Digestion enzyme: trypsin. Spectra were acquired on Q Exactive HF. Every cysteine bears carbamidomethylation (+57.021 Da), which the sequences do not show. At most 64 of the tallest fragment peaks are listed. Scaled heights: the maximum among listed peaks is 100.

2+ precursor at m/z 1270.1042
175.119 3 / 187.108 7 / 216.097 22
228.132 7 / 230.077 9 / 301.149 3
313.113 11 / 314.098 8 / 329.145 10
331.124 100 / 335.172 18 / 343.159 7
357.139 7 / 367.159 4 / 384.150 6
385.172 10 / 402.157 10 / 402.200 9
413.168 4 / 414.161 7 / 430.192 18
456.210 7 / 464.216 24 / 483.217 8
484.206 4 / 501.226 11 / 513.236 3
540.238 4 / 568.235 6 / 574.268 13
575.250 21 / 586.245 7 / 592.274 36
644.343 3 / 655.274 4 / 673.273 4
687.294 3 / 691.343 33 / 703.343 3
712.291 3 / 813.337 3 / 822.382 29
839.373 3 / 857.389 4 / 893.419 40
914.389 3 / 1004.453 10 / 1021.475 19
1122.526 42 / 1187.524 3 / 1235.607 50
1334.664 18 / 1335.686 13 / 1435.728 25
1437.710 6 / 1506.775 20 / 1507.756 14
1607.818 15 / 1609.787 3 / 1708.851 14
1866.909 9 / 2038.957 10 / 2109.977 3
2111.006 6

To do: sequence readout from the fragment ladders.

Neutral precursor mass: 2538.194 Da, from m/z 1270.1042 at charge 2+.

y series (read from the C-terminus; start 19.018, water plus a proton):
y? 335.172: +316.154 = a gap, left open
y? 464.216: +129.044 = E
y? 592.274: +128.058 = Q
y? 691.343: +99.069 = V
y? 822.382: +131.039 = M
y? 893.419: +71.037 = A
y? 1021.475: +128.056 = Q
y? 1122.526: +101.051 = T
y? 1235.607: +113.081 = L/I
y? 1334.664: +99.057 = V
y? 1435.728: +101.064 = T
y? 1506.775: +71.047 = A
y? 1607.818: +101.043 = T
y? 1708.851: +101.033 = T
y? 1866.909: +158.058 = tentatively A + S, or G + T, order unknown
y? 2038.957: +172.048 = tentatively D + G, order unknown
Remaining mass between the last y ion and MH+: 500.24 = a gap, left open

b series, N-terminal residue first, counted from a proton (1.007):
b2 216.097: +215.090 = tentatively N + T, or Q + S, order unknown
b3 331.124: +115.027 = D
b4 430.192: +99.068 = V
b5 501.226: +71.034 = A
b7 673.273: +172.047 = tentatively D + G, order unknown

That gives {215.090}DVA{172.047}{158.058}TTATVLTQAMVQE{316.154}; these steps do not settle the rest. Leu and Ile weigh the same, so both are written L.

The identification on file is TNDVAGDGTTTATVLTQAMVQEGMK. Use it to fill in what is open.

215.090: TN, 215.091 by calculation
172.047: GD, 172.048 by calculation
158.058: GT, 158.069 by calculation
316.154: GMK, 316.157 by calculation
Peptide mass: 2538.194 Da (calculated).

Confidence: 0.99
Ions assigned: 331.124 = b3; 1235.607 = y11; 1122.526 = y10; 893.419 = y8; 592.274 = y5; 691.343 = y6; 822.382 = y7; 1435.728 = y13; 464.216 = y4; 216.097 = b2; 575.250 = y5-NH3; 1506.775 = y14; 1021.475 = y9; 1334.664 = y12; 335.172 = y3; 430.192 = b4; 1607.818 = y15; 1708.851 = y16; 574.268 = y5-H2O; 313.113 = b3-H2O; 501.226 = b5; 1004.453 = y9-NH3; 329.145 = int. NDV; 2038.957 = y20; 1866.909 = y18; 230.077 = int. ND; 314.098 = b3-NH3; 483.217 = b5-H2O; 343.159 = int. DVAG; 228.132 = int. VQ; 413.168 = b4-NH3; 673.273 = b7; 655.274 = b7-H2O; 484.206 = b5-NH3; 540.238 = b6-H2O; 813.337 = b9-H2O; 1187.524 = b13-H2O; 914.389 = b10-H2O; 301.149 = int. TQA; 712.291 = b8-H2O